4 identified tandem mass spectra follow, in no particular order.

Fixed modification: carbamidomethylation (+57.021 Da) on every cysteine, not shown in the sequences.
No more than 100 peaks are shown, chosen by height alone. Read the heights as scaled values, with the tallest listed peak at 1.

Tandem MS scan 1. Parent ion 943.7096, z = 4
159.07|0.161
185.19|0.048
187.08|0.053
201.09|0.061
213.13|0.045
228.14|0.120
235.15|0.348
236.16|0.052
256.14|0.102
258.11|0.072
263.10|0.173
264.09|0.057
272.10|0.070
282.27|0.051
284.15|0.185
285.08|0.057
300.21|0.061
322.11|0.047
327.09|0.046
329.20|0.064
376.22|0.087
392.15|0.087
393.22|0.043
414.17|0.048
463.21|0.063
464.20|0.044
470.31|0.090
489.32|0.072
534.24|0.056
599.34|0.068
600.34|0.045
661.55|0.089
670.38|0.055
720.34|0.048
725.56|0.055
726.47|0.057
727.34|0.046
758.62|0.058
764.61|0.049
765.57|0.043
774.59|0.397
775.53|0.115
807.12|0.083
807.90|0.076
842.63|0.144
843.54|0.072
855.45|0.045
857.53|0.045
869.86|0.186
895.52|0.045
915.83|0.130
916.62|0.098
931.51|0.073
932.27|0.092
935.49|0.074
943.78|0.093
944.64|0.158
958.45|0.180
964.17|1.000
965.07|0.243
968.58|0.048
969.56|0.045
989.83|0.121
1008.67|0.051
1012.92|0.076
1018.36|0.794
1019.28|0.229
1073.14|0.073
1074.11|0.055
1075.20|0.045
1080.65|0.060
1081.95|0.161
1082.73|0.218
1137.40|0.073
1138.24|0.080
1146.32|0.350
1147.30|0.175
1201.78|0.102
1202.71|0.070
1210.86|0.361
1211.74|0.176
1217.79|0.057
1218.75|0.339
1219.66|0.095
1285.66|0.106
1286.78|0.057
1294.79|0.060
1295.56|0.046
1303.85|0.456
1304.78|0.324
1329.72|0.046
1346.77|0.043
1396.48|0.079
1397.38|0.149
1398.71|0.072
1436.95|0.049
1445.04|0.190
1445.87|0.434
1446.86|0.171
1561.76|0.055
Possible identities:
  YVEAAWYPWWEQQGFFK[Label:13C(6)15N(2)]PEYGR[Label:13C(6)15N(4)]PNVSAANPR[Label:13C(6)15N(4)] 99%
Source protein: Valine--tRNA ligase (VARS1, P26640); Organism: Homo sapiens; Order taken from the database: Y1-V2, P8-W9, Q13-G14, P18-E19, Y20-R22, P23-N29
Ions assigned:
  185.19 y1
  282.27 y2
  935.49 y9
  661.55 y12++
  774.59 y14++
  842.63 y15++
  915.83 y16++
  989.83 y17++
  1081.95 y19++
  1146.32 y20++
  1210.86 y21++
  1303.85 y22++
  1445.04 y24++
  964.17 y24+++
  263.10 b2
  392.15 b3
  463.21 b4
  534.24 b5
  720.34 b6
  1201.78 y21-H2O++
  235.15 a2
  869.86 y22+++ or b13++
  1018.36 y18++ or y25+++
  159.07 W immonium

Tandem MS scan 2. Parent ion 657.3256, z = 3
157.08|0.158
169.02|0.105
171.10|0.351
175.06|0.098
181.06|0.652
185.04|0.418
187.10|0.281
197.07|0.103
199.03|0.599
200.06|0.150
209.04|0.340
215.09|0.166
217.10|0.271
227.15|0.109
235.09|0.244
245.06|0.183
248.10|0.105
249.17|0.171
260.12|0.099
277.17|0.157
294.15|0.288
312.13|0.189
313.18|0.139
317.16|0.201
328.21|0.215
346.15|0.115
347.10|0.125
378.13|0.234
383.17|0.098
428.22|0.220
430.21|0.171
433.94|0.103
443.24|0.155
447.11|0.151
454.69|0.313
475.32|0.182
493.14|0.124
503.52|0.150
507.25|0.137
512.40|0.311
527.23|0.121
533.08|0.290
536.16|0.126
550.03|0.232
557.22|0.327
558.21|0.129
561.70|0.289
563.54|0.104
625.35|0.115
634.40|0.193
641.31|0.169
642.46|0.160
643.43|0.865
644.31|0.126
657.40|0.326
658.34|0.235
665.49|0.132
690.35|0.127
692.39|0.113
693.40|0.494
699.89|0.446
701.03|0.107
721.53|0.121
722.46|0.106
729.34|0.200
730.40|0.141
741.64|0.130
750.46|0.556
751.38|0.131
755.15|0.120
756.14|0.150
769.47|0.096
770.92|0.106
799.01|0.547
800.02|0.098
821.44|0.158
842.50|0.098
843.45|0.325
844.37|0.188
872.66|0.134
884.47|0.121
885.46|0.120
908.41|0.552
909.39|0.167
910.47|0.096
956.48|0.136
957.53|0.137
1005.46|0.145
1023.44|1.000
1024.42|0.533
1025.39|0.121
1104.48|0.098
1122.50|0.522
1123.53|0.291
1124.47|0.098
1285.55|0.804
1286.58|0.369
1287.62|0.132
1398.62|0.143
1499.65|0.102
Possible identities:
  EPFPTIYVDSQK[Label:13C(6)15N(2)]ENER[Label:13C(6)15N(4)] 99%
Source protein: Asparagine--tRNA ligase, cytoplasmic (NARS1, O43776); Organism: Homo sapiens; Order taken from the database: E1-P2, N14-E15
Ions assigned:
  185.04 y1
  428.22 y3
  557.22 y4
  693.40 y5
  347.10 y5++
  821.44 y6
  908.41 y7
  454.69 y7++
  1023.44 y8
  512.40 y8++
  1122.50 y9
  561.70 y9++
  1285.55 y10
  643.43 y10++
  1398.62 y11
  699.89 y11++
  1499.65 y12
  750.46 y12++
  799.01 y13++
  872.66 y14++
  227.15 b2
  209.04 b2-H2O
  884.47 b15-H2O++
  199.03 a2
  346.15 a3
  558.21 y4 isotope
  909.39 y7 isotope
  1024.42 y8 isotope
  1123.53 y9 isotope
  1286.58 y10 isotope

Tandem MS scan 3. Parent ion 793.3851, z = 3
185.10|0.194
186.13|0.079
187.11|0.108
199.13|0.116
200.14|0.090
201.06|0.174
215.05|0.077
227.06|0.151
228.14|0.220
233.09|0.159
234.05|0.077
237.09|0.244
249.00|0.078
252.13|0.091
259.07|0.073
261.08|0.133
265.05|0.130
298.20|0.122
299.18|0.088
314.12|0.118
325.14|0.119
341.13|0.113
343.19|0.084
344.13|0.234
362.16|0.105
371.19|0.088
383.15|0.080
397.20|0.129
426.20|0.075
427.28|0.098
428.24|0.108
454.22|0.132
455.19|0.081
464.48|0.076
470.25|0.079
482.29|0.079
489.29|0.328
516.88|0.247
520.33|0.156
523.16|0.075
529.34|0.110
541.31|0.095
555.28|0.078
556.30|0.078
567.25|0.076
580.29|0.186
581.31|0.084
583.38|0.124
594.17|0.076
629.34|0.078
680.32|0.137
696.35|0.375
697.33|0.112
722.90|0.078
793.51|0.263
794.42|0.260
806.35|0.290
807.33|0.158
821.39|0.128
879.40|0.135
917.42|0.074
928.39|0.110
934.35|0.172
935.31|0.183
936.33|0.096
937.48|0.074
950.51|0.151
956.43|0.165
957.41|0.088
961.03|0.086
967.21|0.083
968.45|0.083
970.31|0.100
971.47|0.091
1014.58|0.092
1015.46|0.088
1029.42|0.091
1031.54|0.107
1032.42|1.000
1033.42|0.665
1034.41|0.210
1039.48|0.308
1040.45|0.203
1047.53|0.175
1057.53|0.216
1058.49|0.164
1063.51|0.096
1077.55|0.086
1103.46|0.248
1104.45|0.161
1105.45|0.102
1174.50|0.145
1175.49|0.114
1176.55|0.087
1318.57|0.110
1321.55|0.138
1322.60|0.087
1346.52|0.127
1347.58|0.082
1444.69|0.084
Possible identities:
  ATR[Label:13C(6)15N(4)]DELPYTFAAPESYEELR[Label:13C(6)15N(4)] 99%
Source protein: Nucleolar protein 14 (NOP14, P78316); Organism: Homo sapiens; Order taken from the database: A1-D4, S15-E17
Ions assigned:
  185.10 y1
  298.20 y2
  427.28 y3
  806.35 y6
  935.31 y7
  1032.42 y8
  516.88 y8++
  1103.46 y9
  1174.50 y10
  1321.55 y11
  454.22 b4
  583.38 b5
  696.35 b6
  397.20 b7++
  956.43 b8
  1057.53 b9
  529.34 b9++
  917.42 y7-H2O
  1039.48 b9-H2O
  629.34 b11-H2O++
  821.39 b15-H2O++
  426.20 a4
  555.28 a5
  697.33 b6 isotope
  807.33 y6 isotope
  936.33 y7 isotope
  957.41 b8 isotope
  1033.42 y8 isotope
  1058.49 b9 isotope
  1104.45 y9 isotope
  1175.49 y10 isotope
  1322.60 y11 isotope

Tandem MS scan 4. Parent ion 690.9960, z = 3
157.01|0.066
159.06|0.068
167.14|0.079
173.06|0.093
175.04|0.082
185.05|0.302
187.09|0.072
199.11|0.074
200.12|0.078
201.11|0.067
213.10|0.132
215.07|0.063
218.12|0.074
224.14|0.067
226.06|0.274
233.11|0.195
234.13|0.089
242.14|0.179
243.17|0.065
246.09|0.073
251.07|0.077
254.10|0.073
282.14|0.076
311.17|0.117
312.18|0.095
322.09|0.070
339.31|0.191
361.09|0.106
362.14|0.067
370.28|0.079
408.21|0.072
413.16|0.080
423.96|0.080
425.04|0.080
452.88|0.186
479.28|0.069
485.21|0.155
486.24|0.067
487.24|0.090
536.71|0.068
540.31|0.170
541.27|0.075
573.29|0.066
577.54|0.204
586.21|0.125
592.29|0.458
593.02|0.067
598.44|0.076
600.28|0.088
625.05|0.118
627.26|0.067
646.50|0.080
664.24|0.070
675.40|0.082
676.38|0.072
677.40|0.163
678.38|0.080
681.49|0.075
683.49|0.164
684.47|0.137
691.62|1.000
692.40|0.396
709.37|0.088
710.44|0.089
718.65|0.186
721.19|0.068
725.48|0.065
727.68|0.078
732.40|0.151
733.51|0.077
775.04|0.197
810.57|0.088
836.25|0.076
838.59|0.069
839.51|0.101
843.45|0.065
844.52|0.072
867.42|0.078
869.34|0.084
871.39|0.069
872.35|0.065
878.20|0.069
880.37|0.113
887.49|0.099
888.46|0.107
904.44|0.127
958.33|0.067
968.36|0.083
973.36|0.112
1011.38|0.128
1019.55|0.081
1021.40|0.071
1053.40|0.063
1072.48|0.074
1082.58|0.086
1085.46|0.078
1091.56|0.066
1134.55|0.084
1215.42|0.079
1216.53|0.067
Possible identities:
  AGAPGALS[Phospho]PSYDGGLHGLQSK[Label:13C(6)15N(2)] 90%
  AGAPGALSPS[Phospho]YDGGLHGLQSK[Label:13C(6)15N(2)] 10%
Same sequence; the site is what is uncertain.
Source protein: Transcription factor E2-alpha (TCF3, P15923); Organism: Homo sapiens; Order taken from the database: A1-A3, P4-Y11, G13-L15, G17-L18, S20-K21
Ions assigned (top candidate):
  242.14 y2
  370.28 y3
  540.31 y5
  677.40 y6
  339.31 y6++
  904.44 y9
  452.88 y9++
  1019.55 y10
  200.12 b3
  224.14 y2-H2O
  718.65 y14-H3PO4++
  775.04 y15-H3PO4++
  887.49 y9-NH3 or y18-H3PO4++
  541.27 y5 isotope
  678.38 y6 isotope

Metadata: organism=Homo sapiens. Hsp90β immunopurified, SDS-PAGE, trypsin/LysC digestion, SILAC heavy reference mixed 1:1; or miST digestion with TiO2 phosphopeptide enrichment. Orbitrap Fusion, nanoLC C18, PRM or DDA. Acquired on Orbitrap Fusion. Low-resolution MS/MS; allow 0.5 m/z on fragment masses.